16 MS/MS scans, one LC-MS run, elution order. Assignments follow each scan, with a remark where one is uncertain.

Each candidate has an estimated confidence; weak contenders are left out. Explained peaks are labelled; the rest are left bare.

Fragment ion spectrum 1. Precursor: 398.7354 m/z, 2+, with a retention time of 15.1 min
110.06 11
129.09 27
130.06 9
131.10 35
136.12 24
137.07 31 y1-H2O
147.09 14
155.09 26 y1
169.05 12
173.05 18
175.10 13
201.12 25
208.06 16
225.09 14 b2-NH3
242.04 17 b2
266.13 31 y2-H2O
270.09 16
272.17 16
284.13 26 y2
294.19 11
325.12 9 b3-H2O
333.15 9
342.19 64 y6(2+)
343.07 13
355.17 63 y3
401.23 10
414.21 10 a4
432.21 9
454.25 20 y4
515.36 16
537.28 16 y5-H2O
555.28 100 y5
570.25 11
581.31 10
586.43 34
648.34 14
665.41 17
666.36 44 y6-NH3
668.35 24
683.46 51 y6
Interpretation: LQTVAEK[+8.0142]
Reliability: confident
Molecular formula: C28[13C]6H61N7[15N]2O12; Explained intensity: 56%; Bonds covered: 6 of 6; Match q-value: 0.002

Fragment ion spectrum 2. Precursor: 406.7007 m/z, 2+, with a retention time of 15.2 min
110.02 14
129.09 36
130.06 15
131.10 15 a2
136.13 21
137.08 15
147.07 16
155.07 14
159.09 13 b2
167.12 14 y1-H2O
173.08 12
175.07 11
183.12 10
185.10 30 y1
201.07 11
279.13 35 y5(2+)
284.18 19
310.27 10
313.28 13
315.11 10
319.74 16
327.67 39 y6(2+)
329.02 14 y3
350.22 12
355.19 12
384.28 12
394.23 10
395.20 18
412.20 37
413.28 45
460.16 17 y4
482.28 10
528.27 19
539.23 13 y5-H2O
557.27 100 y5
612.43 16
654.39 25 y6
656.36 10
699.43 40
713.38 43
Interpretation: TGPPMGSR[+10.0083]
Reliability: confident
Molecular formula: C26[13C]6H55N7[15N]4O11S; Explained intensity: 37%; Bonds covered: 5 of 7; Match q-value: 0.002

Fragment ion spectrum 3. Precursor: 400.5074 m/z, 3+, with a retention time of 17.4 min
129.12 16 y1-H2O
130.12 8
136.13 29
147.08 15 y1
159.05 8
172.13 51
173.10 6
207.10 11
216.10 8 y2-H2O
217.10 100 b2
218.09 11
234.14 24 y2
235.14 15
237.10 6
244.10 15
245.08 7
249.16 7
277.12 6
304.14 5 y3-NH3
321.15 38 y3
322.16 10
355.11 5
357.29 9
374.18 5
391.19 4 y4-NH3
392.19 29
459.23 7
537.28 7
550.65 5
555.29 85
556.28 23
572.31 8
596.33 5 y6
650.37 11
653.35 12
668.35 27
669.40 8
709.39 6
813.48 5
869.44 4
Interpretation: SEEEQTSSSSK with an M+1 precursor
Reliability: probable
Molecular formula: C45H75N13O25; Explained intensity: 33%; Bonds covered: 5 of 10

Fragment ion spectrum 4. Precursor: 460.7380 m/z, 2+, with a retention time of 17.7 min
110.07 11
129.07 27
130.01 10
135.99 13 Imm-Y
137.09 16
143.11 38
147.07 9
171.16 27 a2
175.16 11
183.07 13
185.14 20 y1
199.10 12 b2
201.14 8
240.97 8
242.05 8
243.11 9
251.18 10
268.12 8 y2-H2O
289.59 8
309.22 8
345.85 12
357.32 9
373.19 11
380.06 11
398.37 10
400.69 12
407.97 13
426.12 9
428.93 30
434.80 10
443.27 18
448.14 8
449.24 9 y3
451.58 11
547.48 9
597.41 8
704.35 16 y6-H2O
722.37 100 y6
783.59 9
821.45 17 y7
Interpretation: VVGSEYTR[+10.0083]
Reliability: confident
Molecular formula: C33[13C]6H63N7[15N]4O14; Explained intensity: 37%; Bonds covered: 4 of 7; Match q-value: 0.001

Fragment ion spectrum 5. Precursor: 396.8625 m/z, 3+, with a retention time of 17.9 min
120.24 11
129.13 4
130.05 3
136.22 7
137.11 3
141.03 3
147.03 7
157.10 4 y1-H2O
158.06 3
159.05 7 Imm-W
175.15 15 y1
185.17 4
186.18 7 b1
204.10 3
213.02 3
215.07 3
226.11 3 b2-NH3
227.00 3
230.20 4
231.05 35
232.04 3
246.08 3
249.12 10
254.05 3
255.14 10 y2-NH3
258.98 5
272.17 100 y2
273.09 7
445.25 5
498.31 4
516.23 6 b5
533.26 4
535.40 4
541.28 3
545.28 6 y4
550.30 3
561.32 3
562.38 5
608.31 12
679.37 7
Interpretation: [+57.0215]-KGESGQSWPR
Reliability: likely

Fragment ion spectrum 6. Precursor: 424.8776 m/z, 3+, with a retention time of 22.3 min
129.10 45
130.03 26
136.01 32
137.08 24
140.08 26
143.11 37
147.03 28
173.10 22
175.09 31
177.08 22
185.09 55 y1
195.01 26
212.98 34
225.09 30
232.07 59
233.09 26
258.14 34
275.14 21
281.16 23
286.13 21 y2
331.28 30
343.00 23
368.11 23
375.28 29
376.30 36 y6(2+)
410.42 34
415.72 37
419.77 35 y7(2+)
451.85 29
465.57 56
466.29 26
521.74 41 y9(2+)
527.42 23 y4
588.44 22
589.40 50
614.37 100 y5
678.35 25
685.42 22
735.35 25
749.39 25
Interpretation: ETGFSHSQITR[+10.0083]
Reliability: confident
Molecular formula: C47[13C]6H83N13[15N]4O19; Explained intensity: 24%; Bonds covered: 7 of 10; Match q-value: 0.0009

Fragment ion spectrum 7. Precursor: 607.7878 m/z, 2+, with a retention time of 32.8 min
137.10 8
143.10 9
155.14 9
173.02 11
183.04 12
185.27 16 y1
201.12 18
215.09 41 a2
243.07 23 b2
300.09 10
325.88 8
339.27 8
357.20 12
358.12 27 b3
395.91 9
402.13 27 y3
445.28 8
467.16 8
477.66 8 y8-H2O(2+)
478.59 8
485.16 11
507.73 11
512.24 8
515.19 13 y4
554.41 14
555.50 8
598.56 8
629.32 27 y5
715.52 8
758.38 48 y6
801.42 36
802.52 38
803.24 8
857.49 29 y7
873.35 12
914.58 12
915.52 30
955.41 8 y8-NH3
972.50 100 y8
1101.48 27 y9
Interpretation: LEDVENLGC[+57.0215]R[+10.0083]
Reliability: confident
Molecular formula: C42[13C]6H81N11[15N]4O19S; Explained intensity: 53%; Bonds covered: 8 of 9; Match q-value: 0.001

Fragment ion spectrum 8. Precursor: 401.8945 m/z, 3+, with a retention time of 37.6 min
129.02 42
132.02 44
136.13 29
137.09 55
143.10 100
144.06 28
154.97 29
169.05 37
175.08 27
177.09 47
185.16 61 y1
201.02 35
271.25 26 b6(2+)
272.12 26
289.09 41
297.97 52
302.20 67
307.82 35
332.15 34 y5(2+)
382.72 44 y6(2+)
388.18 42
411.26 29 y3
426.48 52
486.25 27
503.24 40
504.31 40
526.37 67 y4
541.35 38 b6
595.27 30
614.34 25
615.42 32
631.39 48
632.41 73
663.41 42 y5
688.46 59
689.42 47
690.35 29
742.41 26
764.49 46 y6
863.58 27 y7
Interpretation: GSPVVTHDLLR[+10.0083]
Reliability: confident
Molecular formula: C46[13C]6H88N12[15N]4O16; Explained intensity: 25%; Bonds covered: 6 of 10; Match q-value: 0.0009

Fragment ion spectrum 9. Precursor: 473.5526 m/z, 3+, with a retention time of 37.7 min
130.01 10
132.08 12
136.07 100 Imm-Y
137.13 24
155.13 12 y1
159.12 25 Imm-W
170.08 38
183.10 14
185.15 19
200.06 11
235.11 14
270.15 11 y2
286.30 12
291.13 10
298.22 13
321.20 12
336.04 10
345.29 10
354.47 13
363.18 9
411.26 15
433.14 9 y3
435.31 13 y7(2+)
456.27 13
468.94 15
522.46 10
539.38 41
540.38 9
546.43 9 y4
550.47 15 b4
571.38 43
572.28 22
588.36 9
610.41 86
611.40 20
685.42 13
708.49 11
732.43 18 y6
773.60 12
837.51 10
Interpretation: WAEYHADIYDK[+8.0142]
Reliability: confident
Molecular formula: C60[13C]6H87N13[15N]2O20; Explained intensity: 27%; Bonds covered: 6 of 10; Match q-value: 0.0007

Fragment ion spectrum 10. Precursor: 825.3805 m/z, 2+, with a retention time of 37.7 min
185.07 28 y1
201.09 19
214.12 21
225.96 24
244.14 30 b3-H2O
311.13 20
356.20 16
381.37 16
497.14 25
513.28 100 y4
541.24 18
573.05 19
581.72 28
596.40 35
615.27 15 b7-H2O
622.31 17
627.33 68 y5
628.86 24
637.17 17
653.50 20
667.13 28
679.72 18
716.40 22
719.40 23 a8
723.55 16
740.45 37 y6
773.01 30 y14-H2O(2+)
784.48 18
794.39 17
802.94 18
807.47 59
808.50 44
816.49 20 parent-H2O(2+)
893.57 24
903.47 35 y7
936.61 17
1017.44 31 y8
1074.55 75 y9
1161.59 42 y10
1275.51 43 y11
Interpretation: SSSLNSGNYLNPAC[+57.0215]R[+10.0083]
Reliability: confident
Molecular formula: C60[13C]6H106N18[15N]4O25S; Explained intensity: 49%; Bonds covered: 9 of 14; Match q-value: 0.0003

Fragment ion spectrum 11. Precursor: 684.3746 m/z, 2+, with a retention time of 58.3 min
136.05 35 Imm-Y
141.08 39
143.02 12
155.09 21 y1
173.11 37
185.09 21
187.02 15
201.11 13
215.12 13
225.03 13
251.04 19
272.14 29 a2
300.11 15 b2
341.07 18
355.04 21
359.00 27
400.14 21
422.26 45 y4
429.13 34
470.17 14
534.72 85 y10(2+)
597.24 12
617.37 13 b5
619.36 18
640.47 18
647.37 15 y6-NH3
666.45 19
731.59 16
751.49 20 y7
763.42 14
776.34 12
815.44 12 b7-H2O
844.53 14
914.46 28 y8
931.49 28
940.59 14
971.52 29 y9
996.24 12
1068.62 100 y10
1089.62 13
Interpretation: IWPGYSELPAVK[+8.0142]
Reliability: confident
Molecular formula: C60[13C]6H98N12[15N]2O17; Explained intensity: 47%; Bonds covered: 6 of 11; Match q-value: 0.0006

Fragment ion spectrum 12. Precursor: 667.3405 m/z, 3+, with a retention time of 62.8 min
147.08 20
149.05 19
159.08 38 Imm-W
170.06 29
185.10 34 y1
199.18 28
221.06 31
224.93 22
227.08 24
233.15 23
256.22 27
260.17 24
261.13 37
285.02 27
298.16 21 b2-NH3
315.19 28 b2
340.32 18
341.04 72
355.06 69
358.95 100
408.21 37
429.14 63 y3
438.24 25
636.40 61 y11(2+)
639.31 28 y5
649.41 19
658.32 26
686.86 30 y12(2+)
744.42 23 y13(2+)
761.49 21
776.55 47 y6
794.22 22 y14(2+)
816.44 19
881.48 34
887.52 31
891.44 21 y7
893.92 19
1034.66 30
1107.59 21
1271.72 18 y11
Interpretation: WQVVDTPGILDHPLEDR[+10.0083]
Reliability: confident
Molecular formula: C83[13C]6H136N20[15N]4O28; Explained intensity: 34%; Bonds covered: 10 of 16; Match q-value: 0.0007

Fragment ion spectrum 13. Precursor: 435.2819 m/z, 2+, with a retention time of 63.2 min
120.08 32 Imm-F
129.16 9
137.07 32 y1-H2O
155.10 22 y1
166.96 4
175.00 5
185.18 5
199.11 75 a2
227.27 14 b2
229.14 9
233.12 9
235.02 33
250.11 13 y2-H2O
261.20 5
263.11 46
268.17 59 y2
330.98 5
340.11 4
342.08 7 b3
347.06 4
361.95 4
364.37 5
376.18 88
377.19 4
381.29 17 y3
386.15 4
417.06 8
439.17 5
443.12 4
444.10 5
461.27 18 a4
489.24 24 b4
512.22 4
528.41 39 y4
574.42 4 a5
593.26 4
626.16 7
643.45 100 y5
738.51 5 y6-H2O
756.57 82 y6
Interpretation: LLDFILK[+8.0142]
Reliability: confident
Molecular formula: C37[13C]6H72N6[15N]2O10; Explained intensity: 66%; Bonds covered: 6 of 6; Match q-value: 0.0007

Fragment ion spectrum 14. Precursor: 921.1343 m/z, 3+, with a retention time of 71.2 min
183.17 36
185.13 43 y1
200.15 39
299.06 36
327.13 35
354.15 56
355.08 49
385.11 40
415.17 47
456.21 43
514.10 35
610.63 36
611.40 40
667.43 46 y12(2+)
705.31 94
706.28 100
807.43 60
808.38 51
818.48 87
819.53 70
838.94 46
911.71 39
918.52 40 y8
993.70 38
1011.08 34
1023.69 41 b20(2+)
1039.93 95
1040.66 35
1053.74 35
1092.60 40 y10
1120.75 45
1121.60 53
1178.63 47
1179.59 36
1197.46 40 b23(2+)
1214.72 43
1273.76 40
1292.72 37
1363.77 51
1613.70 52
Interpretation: VSPETVDSVIMGNVLQSSSDAIYLAR[+10.0083]
Reliability: possible

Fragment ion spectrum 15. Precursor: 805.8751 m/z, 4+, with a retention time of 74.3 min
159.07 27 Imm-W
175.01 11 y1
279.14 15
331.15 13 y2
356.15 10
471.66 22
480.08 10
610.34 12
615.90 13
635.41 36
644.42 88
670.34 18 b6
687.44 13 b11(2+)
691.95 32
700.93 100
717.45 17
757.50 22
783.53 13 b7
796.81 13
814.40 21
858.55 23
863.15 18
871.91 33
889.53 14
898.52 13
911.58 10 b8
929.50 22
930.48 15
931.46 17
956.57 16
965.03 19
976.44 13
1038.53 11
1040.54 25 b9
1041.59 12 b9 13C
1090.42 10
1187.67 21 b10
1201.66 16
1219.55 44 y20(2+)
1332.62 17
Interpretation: LPESENLQEFWDNLIGGVDM[+57.0215]VTDDDRR
Reliability: unlikely
Runners-up: LPESENLQEFWDNLIGGVDMVTDDD[+57.0215]RR - unlikely; LPESENLQEFWDNLIGGVD[+57.0215]MVTDDDRR - unlikely; LPESENLQEFWDNLIGGVDMVTD[+57.0215]DDRR - unlikely
Positional isomers that this scan does not fully resolve.

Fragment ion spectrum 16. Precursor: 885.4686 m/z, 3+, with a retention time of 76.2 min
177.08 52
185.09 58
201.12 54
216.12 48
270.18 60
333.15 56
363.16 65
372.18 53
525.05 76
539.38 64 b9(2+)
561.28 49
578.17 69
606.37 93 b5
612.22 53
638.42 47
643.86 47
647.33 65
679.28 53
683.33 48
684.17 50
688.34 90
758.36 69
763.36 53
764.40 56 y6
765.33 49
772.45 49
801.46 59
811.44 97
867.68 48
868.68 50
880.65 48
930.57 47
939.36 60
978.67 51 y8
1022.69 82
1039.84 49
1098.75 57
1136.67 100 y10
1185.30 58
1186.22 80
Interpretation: [+57.0215]-AQHIVPC[+57.0215]TISQLLSATLVDEVFR
Reliability: unlikely
Runners-up: AQH[+57.0215]IVPC[+57.0215]TISQLLSATLVDEVFR - unlikely
Positional isomers that this scan does not fully resolve.

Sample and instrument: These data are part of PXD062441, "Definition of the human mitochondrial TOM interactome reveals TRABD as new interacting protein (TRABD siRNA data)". The sample material stems from Homo sapiens. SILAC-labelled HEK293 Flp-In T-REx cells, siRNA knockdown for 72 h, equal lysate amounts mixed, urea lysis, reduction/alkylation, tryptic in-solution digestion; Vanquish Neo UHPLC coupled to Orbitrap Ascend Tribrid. Sample conditions: strain: HEK293 Flp-In T-REx; material: whole cell lysate; medium: SILAC DMEM high glucose with 10% dialyzed FBS; time: 72 h after siRNA transfection; silac mix: TRABD siRNA versus non-targeting siRNA. Peptides were generated by digestion with trypsin. Acquired on Orbitrap Ascend with HCD. Expect fragment mass errors of up to 0.5 m/z.